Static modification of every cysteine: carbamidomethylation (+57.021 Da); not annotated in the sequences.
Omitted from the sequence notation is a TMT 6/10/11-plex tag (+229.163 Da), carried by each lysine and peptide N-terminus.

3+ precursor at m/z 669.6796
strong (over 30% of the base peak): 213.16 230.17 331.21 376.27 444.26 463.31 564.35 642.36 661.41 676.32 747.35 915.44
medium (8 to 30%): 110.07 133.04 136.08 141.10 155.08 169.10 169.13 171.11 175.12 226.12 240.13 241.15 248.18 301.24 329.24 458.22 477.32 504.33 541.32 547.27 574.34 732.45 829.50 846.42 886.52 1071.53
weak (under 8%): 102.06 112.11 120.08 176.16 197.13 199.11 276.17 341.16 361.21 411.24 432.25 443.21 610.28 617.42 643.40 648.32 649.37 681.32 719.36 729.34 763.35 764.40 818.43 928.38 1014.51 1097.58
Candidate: MADEAVCVGP(ox)APTSK
Conf.: 0.99
Alternative assignments: none in contention
Calculated monoisotopic mass: 2006.0218 Da | Mass error: -2.4 ppm | Intensity explained: 47% | Bond coverage: 11 of 14 | Source protein: Propionyl-CoA carboxylase alpha chain, mitochondrial (Pcca, Q91ZA3) | Protein positions: 101-115 | Protein's organism: Mus musculus | Observed mass: 2006.017 Da | Order not shown by the fragments: C7-P10
Fragment annotation: 376.27 [y1], 463.31 [y2], 564.35 [y3], 661.41 [y4], 331.21 [y4²⁺], 732.45 [y5], 361.21 [b1], 432.25 [b2], 547.27 [b3], 676.32 [b4], 747.35 [b5], 846.42 [b6], 643.40 [y4-H2O], 729.34 [b5-H2O], 648.32 [a4], 719.36 [a5], 818.43 [a6], 102.06 [E immonium], 133.04 [C(cam) immonium], 230.17 [whole tag]

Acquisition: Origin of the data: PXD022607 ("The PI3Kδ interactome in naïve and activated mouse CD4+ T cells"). The sample comes from Mus musculus. Conditions of this sample: material: CD4+ T cell blasts; extract: streptavidin affinity purification; mixed: p110δ-AviTag vs control pull-down, unstimulated vs TCR-stimulated. Enzymatic digestion was performed using trypsin. Mass spectrometer: Q Exactive Plus. Fragmentation method: HCD.